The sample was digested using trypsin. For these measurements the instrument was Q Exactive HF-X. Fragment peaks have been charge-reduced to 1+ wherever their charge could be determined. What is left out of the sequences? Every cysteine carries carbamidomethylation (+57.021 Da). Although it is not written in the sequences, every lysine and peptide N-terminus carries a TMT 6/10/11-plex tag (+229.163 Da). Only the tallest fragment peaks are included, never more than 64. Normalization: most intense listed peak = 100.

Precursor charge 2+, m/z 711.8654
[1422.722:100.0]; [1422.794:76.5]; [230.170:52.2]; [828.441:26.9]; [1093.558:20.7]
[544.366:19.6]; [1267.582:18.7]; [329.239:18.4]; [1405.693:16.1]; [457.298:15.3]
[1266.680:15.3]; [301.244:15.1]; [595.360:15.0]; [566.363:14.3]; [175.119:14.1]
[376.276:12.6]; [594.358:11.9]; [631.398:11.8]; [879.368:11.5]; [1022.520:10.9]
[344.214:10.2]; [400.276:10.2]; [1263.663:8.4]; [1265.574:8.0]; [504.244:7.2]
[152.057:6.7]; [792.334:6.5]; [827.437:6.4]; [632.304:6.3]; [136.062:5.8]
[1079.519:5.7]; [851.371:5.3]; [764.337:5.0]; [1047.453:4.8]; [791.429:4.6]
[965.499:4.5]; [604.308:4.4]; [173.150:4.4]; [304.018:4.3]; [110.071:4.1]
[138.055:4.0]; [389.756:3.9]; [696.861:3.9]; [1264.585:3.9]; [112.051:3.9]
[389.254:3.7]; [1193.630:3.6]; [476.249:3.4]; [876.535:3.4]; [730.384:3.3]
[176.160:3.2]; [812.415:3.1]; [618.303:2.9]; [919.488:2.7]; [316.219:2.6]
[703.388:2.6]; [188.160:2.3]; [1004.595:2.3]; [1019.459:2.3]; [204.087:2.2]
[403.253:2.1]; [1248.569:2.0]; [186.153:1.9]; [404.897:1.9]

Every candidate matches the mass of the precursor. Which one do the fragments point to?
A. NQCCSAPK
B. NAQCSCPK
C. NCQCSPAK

Result: C, NCQCSPAK. Match counts for b and y ions: 10 for A, 4 for B and 12 for C.

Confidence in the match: firm
Annotation: 1422.72 = p, 230.17 = cleaved tag, 544.37 = y3, 376.28 = y1, 631.40 = y4, 879.37 = b5, 344.21 = b1, 504.24 = b2, 792.33 = b4, 632.30 = b3, 1079.52 = y7, 851.37 = a5, 764.34 = a4, 1047.45 = b7, 791.43 = y5, 604.31 = a3, 476.25 = a2, 919.49 = y6, 316.22 = a1, 1019.46 = a7